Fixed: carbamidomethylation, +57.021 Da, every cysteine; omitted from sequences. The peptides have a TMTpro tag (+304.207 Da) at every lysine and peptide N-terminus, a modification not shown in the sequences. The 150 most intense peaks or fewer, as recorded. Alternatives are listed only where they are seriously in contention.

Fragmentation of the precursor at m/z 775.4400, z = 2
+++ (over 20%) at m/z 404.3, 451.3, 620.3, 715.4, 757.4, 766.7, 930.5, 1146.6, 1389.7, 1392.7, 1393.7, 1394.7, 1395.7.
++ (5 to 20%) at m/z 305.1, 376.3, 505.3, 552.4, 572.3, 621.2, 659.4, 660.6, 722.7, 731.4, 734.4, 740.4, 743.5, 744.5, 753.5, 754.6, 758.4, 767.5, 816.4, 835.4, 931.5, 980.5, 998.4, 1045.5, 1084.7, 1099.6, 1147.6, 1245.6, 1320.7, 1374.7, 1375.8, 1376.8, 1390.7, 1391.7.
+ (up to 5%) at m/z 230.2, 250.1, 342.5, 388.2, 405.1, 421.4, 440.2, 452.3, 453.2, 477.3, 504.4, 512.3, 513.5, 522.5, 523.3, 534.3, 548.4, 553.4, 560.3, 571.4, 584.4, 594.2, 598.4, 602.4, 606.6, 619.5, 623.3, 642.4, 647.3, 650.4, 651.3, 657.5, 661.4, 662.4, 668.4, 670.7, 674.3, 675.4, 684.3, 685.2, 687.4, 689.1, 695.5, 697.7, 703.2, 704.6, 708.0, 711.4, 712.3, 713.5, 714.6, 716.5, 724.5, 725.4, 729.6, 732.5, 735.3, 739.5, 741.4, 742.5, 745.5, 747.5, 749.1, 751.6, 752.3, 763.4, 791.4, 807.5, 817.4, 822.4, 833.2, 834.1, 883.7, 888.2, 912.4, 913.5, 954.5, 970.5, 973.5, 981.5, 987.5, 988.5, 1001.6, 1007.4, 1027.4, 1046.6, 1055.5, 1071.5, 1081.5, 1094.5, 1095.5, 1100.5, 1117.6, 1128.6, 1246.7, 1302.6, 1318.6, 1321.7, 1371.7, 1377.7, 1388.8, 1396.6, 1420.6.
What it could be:
1. VTDNTYTK (0.99)
Modified residues: only the fixed ones
Monoisotopic mass: 1548.8645 Da
Protein: G2/mitotic-specific cyclin-B1 (CCNB1, P14635)
Order not shown by the fragments: none
Peak annotations:
  451.3 y1+ +K
  552.4 y2+ +T
  715.4 y3+ +Y
  816.4 y4+ +T
  930.5 y5+ +N
  1045.5 y6+ +D
  1146.6 y7+ +T
  404.3 b1+ +V
  505.3 b2+ +T
  620.3 b3+ +D
  734.4 b4+ +N
  835.4 b5+ +T
  998.4 b6+ +Y
  1099.6 b7+ +T
  534.3 y2-H2O+
  1128.6 y7-H2O+
  602.4 b3-H2O+
  980.5 b6-H2O+
  1081.5 b7-H2O+
  376.3 a1+
  477.3 a2+
  766.7 p-H2O++
  405.1 b1+ isotope
  452.3 y1+ isotope
  553.4 y2+ isotope
  621.2 b3+ isotope
  735.3 b4+ isotope
  931.5 y5+ isotope
  1046.6 y6+ isotope
  1100.5 b7+ isotope
  1147.6 y7+ isotope

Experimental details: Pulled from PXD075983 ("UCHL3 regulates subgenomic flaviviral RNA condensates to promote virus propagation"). The origin of the sample is Homo sapiens. The proteins underwent trypsin digestion. Fragmentation was carried out by CID, with Q Exactive HF as the instrument. Fragments were measured at unit resolution, so match them within 0.5 m/z.